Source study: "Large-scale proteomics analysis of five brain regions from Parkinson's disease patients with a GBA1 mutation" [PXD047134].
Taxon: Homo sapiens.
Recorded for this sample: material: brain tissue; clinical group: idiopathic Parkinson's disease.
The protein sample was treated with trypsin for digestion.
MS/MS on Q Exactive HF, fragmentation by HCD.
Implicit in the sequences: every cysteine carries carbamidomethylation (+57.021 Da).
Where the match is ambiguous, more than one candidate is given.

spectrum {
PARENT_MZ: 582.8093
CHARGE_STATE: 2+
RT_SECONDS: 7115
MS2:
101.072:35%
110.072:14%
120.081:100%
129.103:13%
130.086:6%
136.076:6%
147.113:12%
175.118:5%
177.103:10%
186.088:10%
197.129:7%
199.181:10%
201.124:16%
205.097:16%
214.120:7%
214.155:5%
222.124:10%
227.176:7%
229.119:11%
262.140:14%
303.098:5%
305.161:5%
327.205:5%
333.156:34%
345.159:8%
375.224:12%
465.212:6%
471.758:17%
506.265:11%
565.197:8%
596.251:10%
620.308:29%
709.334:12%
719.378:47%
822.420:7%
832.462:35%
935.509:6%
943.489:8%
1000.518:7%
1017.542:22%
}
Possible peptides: {"FGQIVNMLDK": "99%"}
Molecular formula: C52H85N13O15S
Theoretical neutral mass: 1163.6009 Da
Precursor error: +2.7 ppm
Intensity explained: 81%
Cleavages seen: 9 of 9
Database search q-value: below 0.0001
Source protein: Ephrin type-A receptor 4 (EPHA4, P54764)
Ion assignments: 147.113 y1 | 262.140 y2 | 375.224 y3 | 506.265 y4 | 620.308 y5 | 719.378 y6 | 832.462 y7 | 1017.542 y9 | 205.097 b2 | 333.156 b3 | 129.103 y1-H2O | 130.086 y1-NH3 | 943.489 y8-NH3 | 471.758 y8-H2O(2+) | 1000.518 y9-NH3 | 177.103 a2 | 305.161 a3 | 186.088 internal-GQ | 201.124 internal-LD-CO | 214.120 internal-VN | 229.119 internal-LD | 327.205 internal-IVN | 345.159 internal-VNM | 101.072 Q immonium | 120.081 F immonium